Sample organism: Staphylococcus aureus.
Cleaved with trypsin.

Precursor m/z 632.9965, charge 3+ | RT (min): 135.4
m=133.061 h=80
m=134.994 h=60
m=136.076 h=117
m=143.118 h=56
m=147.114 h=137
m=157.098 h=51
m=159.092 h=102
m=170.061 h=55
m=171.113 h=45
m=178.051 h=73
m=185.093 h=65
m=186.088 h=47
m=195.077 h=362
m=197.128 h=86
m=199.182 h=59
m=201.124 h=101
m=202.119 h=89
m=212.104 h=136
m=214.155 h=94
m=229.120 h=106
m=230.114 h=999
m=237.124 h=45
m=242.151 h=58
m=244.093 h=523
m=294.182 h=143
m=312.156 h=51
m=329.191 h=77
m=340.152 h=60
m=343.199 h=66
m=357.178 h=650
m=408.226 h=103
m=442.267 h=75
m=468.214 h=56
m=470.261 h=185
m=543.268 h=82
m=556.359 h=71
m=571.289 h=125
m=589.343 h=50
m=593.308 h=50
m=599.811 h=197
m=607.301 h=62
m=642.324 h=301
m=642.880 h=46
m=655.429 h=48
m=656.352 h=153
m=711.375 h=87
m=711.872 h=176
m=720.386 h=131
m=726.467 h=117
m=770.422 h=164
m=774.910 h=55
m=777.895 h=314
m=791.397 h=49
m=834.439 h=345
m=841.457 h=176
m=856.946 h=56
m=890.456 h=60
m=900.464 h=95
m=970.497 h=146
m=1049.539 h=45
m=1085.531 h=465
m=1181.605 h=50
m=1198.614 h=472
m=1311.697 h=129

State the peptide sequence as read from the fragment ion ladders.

Precursor m/z = 632.9965, charge = 3+, neutral mass = 1895.968 Da.

The y series goes from the C-terminus, and its starting value is water plus a proton (19.018):
y1 147.114: +128.096 = K
y2 294.182: +147.068 = F
y3 408.226: +114.044 = N
y4 571.289: +163.063 = Y
y5 642.324: +71.035 = A
y6 770.422: +128.098 = K
y7 841.457: +71.035 = A
y8 970.497: +129.040 = E
y9 1085.531: +115.034 = D
y10 1198.614: +113.083 = L/I
y11 1311.697: +113.083 = L/I
Taking the last y ion from MH+ leaves 585.28 = an unread stretch

In the b series, reading runs from the N-terminus and begins at a proton (1.007):
b2 230.114: +229.107 = a gap consistent with Q + T
b3 343.199: +113.085 = L/I

Between the cleavages of b 343.199 and y 1311.697, by the precursor mass: 243.09 = a gap consistent with D + Q, or E + N, or G + W

Putting the steps together: <gap 229.107>L<gap 243.09>LLDEAKAYNFK. This is not a full sequence. I and L are not distinguished.

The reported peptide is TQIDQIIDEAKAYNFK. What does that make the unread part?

229.107 Da is TQ, whose residues add up to 229.106.
243.09 Da is DQ, whose residues add up to 243.086.
The whole peptide comes to 1895.963 Da, against 1895.968 measured.

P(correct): 99%
Fragment annotation: y1 +K at 147.114 | y2 +F at 294.182 | y3 +N at 408.226 | y4 +Y at 571.289 | y5 +A at 642.324 | y6 +K at 770.422 | y7 +A at 841.457 | y8 +E at 970.497 | y9 +D at 1085.531 | y9²⁺ at 543.268 | y10 +I at 1198.614 | y10²⁺ at 599.811 | y11 +I at 1311.697 | y11²⁺ at 656.352 | y12²⁺ +Q at 720.386 | y13²⁺ +D at 777.895 | y14²⁺ +I at 834.439 | b2 +TQ at 230.114 | b3 +I at 343.199 | y12-H2O²⁺ at 711.375 | y12-NH3²⁺ at 711.872 | b2-H2O at 212.104 | a2 at 202.119 | internal ID-CO at 201.124 | internal QI-CO at 214.155 | internal ID at 229.120 | internal QI at 242.151 | internal DQ at 244.093 | internal QID at 357.178 | internal IDQI at 470.261 | imm. Y at 136.076